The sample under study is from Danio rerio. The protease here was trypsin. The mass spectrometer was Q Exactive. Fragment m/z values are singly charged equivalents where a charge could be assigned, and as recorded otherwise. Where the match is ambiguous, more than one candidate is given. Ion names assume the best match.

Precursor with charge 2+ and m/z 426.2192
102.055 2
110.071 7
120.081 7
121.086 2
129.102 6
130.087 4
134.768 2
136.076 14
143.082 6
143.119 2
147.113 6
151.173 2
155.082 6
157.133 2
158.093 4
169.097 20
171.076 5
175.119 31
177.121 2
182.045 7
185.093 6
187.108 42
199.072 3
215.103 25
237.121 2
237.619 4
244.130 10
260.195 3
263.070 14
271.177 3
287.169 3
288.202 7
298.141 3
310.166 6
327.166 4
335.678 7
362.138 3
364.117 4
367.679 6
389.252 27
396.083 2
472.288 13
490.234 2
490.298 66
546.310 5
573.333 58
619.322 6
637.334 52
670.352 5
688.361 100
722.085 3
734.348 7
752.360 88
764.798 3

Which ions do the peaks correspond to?
175.12 is y1 | 288.20 is y2 | 389.25 is y3 | 490.30 is y4 | 637.33 is y5 | 752.36 is y6 | 215.10 is b2 | 362.14 is b3 | 158.09 is y1-NH3 | 271.18 is y2-NH3 | 472.29 is y4-H2O | 573.33 is y5-CH4SO | 619.32 is y5-H2O | 310.17 is y5-H2O++ | 688.36 is y6-CH4SO | 734.35 is y6-H2O | 367.68 is y6-H2O++ | 298.14 is b3-CH4SO | 187.11 is a2 | 263.07 is int. DM(+15.99) | 364.12 is int. DM(+15.99)T

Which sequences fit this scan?
- VDM(+15.99)TTLR [0.99]